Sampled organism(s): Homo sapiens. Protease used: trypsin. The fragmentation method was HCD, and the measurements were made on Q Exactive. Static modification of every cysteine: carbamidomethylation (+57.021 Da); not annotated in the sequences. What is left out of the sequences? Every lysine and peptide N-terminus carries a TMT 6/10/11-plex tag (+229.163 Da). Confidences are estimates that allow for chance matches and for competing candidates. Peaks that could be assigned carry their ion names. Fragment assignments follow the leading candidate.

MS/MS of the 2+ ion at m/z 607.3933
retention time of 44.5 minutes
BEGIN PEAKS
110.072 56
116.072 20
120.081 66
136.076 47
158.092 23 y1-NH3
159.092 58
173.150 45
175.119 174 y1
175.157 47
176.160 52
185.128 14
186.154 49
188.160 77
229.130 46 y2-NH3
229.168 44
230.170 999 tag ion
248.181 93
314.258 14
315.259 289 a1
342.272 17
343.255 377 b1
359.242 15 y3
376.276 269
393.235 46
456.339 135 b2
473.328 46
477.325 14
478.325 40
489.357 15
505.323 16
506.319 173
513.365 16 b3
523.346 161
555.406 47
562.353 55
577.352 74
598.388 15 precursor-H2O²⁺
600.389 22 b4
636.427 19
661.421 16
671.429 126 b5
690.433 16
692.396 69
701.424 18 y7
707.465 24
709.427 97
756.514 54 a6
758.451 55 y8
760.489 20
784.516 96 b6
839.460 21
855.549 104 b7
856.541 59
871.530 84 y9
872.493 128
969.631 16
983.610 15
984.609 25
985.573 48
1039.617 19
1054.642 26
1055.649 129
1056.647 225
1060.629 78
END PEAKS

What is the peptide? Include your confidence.
1. LLGSALALAR | 99%

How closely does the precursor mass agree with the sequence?
The calculated m/z equals 607.3951; accordingly, the error equals -3.0 ppm.

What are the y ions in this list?
y1, y3, y7, y8 and y9.